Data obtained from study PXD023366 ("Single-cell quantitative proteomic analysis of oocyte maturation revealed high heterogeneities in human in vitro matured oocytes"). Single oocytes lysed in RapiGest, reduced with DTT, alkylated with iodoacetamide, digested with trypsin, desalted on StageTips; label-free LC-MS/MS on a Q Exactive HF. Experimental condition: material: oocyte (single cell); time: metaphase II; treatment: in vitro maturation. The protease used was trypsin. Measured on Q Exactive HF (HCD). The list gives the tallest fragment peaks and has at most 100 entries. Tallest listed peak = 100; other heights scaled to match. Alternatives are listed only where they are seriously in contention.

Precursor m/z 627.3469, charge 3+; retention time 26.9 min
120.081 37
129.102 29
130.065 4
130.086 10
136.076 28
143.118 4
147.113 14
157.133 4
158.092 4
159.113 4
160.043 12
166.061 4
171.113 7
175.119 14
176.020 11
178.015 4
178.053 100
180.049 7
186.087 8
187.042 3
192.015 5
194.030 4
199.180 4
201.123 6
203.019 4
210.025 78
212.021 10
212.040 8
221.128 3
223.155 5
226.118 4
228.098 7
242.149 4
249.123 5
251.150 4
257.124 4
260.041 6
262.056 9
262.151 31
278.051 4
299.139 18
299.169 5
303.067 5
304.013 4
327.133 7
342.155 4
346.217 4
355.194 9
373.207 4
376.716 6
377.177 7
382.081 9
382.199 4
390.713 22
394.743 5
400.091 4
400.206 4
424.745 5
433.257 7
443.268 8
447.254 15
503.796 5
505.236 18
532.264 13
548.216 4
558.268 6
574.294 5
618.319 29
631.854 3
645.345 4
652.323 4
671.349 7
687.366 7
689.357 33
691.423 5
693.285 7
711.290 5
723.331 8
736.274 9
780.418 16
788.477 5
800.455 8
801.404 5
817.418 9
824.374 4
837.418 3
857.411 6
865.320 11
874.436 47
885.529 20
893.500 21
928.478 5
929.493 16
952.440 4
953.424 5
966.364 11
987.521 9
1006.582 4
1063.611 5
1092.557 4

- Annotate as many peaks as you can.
  874.436 = y8+; 689.357 = y6+; 262.151 = y2+; 618.319 = y5+; 390.713 = b7++; 893.500 = b8+; 505.236 = y4+; 780.418 = b7+; 447.254 = b8++; 175.119 = y1+; 987.521 = y9+; 817.418 = y7+; 355.194 = b6++; 377.177 = y3+; 671.349 = y6-H2O+; 857.411 = y8-NH3+; 503.796 = b9++; 299.169 = internal LGQ; 1063.611 = b10+; 257.124 = internal GQA; 400.206 = y7-H2O++; 1006.582 = b9+; 382.199 = b7-NH3++; 158.092 = y1-NH3+; 631.854 = b12++

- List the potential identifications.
  KLMHQAALLGQALQDSR
How sure: high
Runners-up: n/a

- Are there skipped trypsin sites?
  The chain stayed uncut after K1, which makes 1.

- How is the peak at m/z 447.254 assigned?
  m/z 447.254 = b8++; the first 8 residues (KLMHQAAL), charge 2+.

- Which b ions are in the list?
  b6, b7, b8, b9, b10 and b12.

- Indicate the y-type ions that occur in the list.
  y1, y2, y3, y4, y5, y6, y7, y8 and y9.